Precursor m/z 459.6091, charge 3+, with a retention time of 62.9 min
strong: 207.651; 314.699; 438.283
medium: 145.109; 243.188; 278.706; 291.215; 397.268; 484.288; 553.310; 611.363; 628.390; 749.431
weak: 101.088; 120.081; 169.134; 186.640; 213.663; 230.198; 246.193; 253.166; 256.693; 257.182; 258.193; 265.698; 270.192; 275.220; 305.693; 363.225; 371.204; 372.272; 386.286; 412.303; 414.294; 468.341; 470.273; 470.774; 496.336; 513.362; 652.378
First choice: [iTRAQ4plex]-LRVDPVN[Deamidated]FK[iTRAQ4plex] - 99%
Modifications: an iTRAQ 4-plex tag on the N-terminus, deamidation on N7 and an iTRAQ 4-plex tag on K9; Elemental formula: C58[13C]6H105N15[15N]2O16; Calculated monoisotopic mass: 1375.8067 Da; Precursor error: -0.9 ppm; Intensity explained: 74%; Observed mass: 1375.805 Da
Fragment matches: y1 (291.215) | y2 (438.283) | y3 (553.310) | y4 (652.378) | y5 (749.431) | b1 (258.193) | b2 (414.294) | b2^2 (207.651) | b3 (513.362) | b3^2 (257.182) | b4 (628.390) | b4^2 (314.699) | b5^2 (363.225) | b7^2 (470.273) | b2-17 (397.268) | b3-17 (496.336) | b4-17 (611.363) | b4-18^2 (305.693) | a1 (230.198) | internal-RVD (371.204) | F immonium (120.081) | tag ion (145.109) | b7^2 M+1 (470.774)

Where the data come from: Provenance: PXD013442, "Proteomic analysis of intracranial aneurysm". Biological source: Homo sapiens. The digestion used trypsin. Instrument and fragmentation method: LTQ Orbitrap, HCD.